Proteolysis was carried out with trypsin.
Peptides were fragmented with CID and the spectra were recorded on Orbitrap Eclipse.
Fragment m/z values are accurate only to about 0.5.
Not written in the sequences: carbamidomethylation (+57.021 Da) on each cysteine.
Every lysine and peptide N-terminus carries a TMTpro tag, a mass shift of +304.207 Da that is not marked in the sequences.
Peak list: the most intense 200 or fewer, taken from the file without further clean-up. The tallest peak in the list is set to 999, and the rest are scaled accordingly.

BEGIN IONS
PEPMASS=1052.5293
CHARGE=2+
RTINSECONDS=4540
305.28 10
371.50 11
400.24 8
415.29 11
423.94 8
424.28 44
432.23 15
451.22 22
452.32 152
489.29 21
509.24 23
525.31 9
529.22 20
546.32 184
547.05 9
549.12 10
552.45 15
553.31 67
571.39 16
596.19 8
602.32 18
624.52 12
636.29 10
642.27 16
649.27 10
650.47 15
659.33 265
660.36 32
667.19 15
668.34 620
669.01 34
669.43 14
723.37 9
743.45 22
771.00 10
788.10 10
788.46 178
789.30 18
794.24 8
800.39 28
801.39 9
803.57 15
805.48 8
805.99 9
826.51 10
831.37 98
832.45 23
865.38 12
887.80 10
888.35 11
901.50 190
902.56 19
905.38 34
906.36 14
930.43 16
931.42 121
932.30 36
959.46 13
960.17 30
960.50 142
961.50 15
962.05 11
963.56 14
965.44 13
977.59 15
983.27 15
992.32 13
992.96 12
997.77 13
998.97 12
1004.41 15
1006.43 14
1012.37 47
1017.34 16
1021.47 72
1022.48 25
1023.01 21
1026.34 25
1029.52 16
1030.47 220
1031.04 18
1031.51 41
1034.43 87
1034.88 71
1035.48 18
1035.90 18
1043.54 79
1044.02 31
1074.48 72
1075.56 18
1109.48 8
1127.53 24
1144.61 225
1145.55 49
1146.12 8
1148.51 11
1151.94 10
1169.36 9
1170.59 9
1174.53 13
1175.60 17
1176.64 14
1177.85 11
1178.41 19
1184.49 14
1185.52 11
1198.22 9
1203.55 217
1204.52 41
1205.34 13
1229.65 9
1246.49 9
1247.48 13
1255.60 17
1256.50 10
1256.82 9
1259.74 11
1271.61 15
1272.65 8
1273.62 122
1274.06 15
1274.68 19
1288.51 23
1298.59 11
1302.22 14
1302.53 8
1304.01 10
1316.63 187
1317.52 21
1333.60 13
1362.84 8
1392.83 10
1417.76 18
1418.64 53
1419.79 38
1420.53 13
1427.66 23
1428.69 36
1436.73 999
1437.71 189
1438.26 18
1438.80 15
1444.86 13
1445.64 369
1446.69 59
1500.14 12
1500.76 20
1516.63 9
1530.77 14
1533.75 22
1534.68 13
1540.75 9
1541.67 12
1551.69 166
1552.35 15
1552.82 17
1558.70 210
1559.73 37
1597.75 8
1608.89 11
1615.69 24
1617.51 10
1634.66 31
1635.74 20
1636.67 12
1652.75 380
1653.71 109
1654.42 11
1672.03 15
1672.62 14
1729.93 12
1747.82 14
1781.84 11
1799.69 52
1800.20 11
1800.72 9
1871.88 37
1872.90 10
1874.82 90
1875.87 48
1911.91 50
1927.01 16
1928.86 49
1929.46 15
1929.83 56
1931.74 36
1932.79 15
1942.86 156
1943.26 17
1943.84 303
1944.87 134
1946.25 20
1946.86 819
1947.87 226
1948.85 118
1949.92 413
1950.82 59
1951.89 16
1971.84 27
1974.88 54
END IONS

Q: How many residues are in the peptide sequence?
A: Residues: 16.

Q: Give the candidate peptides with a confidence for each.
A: FTDYENEIEIGGGTVR, probability 0.99

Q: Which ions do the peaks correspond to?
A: 1436.73 is y13 | 668.34 is b3 | 1652.75 is y15 | 1445.64 is b9 | 659.33 is y7 | 1144.61 is y11 | 1030.47 is y10 | 1203.55 is b7 | 1558.70 is b10 | 901.50 is y9 | 1437.71 is y13 iso1 | 1316.63 is b8 | 546.32 is y6 | 788.46 is y8 | 1551.69 is y14 | 452.32 is b1 | 960.50 is b5 | 1273.62 is y12 | 1653.71 is y15 iso1 | 831.37 is b4 | 1043.54 is parent-H2O²⁺ | 1074.48 is b6 | 553.31 is b2 | 1446.69 is b9 iso1 | 1418.64 is y13-H2O | 1911.91 is b15-H2O | 1145.55 is y11 iso1 | 424.28 is a1 | 1204.52 is b7 iso1 | 1419.79 is y13-H2O iso1 | 1559.73 is b10 iso1 | 1428.69 is b9-NH3 | 660.36 is y7 iso1 | 1127.53 is y11-NH3 | 1615.69 is b11 | 1427.66 is b9-H2O | 832.45 is b4 iso1 | 1533.75 is y14-H2O | 451.22 is y9²⁺ | 489.29 is y5 | 1317.52 is b8 iso1 | 529.22 is y6-NH3 | 902.56 is y9 iso1 | 789.30 is y8 iso1 | 1075.56 is b6 iso1 | 961.50 is b5 iso1

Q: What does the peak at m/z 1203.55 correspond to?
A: mz=1203.55; ion=b7; description=the first 7 residues (FTDYENE), charge 1+

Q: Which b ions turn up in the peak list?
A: b1, b2, b3, b4, b5, b6, b7, b8, b9, b10 and b11.

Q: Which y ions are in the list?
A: y5, y6, y7, y8, y9, y10, y11, y12, y13, y14 and y15.